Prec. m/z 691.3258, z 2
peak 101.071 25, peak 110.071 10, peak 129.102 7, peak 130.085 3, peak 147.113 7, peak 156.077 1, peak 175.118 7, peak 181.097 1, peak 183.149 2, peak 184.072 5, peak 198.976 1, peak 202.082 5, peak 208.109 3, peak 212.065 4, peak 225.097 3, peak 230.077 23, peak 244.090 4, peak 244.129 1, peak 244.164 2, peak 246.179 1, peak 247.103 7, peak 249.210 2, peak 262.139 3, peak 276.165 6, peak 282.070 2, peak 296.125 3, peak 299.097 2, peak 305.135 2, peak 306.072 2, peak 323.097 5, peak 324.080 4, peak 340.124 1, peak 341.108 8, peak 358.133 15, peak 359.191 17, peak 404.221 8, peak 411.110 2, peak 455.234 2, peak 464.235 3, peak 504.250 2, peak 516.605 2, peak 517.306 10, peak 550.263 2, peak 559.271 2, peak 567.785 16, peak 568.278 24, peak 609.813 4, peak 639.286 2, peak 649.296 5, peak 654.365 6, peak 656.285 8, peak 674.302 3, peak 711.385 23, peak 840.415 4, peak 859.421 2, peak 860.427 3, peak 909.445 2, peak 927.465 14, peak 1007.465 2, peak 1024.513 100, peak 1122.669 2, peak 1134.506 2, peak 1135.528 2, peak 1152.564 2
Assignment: NDQPSEGHLQTR [0.99]
Mods: none
Molecular formula: C55H88N20O22
Precursor mass error: -0.8 ppm
Backbone bonds with an ion: 9 of 11
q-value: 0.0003
Source protein: Clathrin heavy chain (DASC09_028670, A0AAV5QLW8)
Precursor neutral mass: 1380.637 Da
Matched peaks:
peak 101.071 25 Imm-Q, peak 110.071 10 Imm-H, peak 129.102 7 ?, peak 130.085 3 ?, peak 147.113 7 ?, peak 156.077 1 ?, peak 175.118 7 y1, peak 181.097 1 ?, peak 183.149 2 ?, peak 184.072 5 ?, peak 198.976 1 ?, peak 202.082 5 a2, peak 208.109 3 ?, peak 212.065 4 b2-H2O, peak 225.097 3 ?, peak 230.077 23 b2, peak 244.090 4 int DQ, peak 244.129 1 ?, peak 244.164 2 ?, peak 246.179 1 ?, peak 247.103 7 ?, peak 249.210 2 ?, peak 262.139 3 ?, peak 276.165 6 y2, peak 282.070 2 ?, peak 296.125 3 ?, peak 299.097 2 ?, peak 305.135 2 ?, peak 306.072 2 ?, peak 323.097 5 ?, peak 324.080 4 ?, peak 340.124 1 b3-H2O, peak 341.108 8 b3-NH3, peak 358.133 15 b3, peak 359.191 17 ?, peak 404.221 8 y3, peak 411.110 2 ?, peak 455.234 2 y8-H2O++, peak 464.235 3 y8++, peak 504.250 2 y9-NH3++, peak 516.605 2 ?, peak 517.306 10 y4, peak 550.263 2 ?, peak 559.271 2 ?, peak 567.785 16 y10-H2O++, peak 568.278 24 y10-NH3++, peak 609.813 4 ?, peak 639.286 2 ?, peak 649.296 5 ?, peak 654.365 6 y5, peak 656.285 8 ?, peak 674.302 3 ?, peak 711.385 23 y6, peak 840.415 4 ?, peak 859.421 2 ?, peak 860.427 3 ?, peak 909.445 2 y8-H2O, peak 927.465 14 y8, peak 1007.465 2 ?, peak 1024.513 100 y9, peak 1122.669 2 ?, peak 1134.506 2 ?, peak 1135.528 2 ?, peak 1152.564 2 y10

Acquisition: Protein cleavage by trypsin. Measured on Q Exactive. Charge deconvolution was applied to those fragments whose charge was readable.